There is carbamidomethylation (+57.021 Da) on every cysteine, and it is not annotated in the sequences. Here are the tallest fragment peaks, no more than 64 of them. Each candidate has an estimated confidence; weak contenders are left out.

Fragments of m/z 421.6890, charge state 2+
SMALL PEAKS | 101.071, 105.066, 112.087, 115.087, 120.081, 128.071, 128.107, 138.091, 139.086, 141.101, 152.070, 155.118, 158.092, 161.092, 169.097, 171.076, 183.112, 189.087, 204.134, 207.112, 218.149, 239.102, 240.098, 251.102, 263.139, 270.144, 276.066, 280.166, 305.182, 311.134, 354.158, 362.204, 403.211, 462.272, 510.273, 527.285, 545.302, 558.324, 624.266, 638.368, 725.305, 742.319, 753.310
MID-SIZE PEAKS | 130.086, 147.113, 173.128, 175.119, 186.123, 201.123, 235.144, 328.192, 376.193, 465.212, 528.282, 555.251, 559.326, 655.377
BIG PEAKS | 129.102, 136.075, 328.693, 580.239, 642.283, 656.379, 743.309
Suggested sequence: VYDCTGK
Assignment confidence: 99%
Chemical formula: C35H55N9O13S
Monoisotopic mass: 841.3640 Da
Precursor error: -0.7 ppm
Explained intensity: 41%
Residues whose order the peaks leave open: none
Peak identities: 129.102 (y1-H2O), 130.086 (y1-NH3), 136.075 (immonium Y), 147.113 (y1), 186.123 (y2-H2O), 204.134 (y2), 235.144 (a2), 263.139 (b2), 305.182 (y3), 465.212 (y4), 580.239 (y5), 743.309 (y6)

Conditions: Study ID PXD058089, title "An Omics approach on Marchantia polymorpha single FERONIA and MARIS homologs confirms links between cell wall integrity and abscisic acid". Material from Marchantia polymorpha was analysed. Recorded for this sample: run type: fraction series; material: thallus with rhizoids; pooled conditions: Tak-1, Tak-2, Mpfer-1, Mpmri-1; extract: strong cation exchange fractionation; fraction: SCX fraction 5. Proteins were subjected to digestion with trypsin. Instrument and fragmentation method: Q Exactive Plus, HCD.